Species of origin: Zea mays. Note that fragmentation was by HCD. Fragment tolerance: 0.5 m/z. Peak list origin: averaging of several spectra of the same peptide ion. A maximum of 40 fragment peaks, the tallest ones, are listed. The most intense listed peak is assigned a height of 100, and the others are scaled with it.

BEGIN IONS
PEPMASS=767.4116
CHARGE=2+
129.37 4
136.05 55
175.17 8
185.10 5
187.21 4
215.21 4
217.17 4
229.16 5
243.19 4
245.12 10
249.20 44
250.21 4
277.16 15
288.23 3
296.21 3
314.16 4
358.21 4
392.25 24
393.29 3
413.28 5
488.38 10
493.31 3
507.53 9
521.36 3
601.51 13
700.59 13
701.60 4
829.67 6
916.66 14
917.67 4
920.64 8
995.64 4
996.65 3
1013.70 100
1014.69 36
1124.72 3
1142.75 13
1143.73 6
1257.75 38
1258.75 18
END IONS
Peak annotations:
| m/z | ion |
|---|---|
| 175.17 | y1 |
| 288.23 | y2 |
| 488.38 | y4 |
| 601.51 | y5 |
| 700.59 | y6 |
| 829.67 | y7 |
| 916.66 | y8 |
| 1013.70 | y9 |
| 507.53 | y9++ |
| 1142.75 | y10 |
| 1257.75 | y11 |
| 277.16 | b2 |
| 392.25 | b3 |
| 521.36 | b4 |
| 995.64 | y9-H2O |
| 1124.72 | y10-H2O |
| 249.20 | a2 |
| 493.31 | a4 |
| 393.29 | b3 M+1 |
| 701.60 | y6 M+1 |
| 917.67 | y8 M+1 |
| 1014.69 | y9 M+1 |
| 1143.73 | y10 M+1 |
| 1258.75 | y11 M+1 |
Putative peptide: YLDEPSEVISLIR [firm, 99%]
PTMs: none | Monoisotopic mass: 1532.8086 Da | Share of listed intensity explained: 76%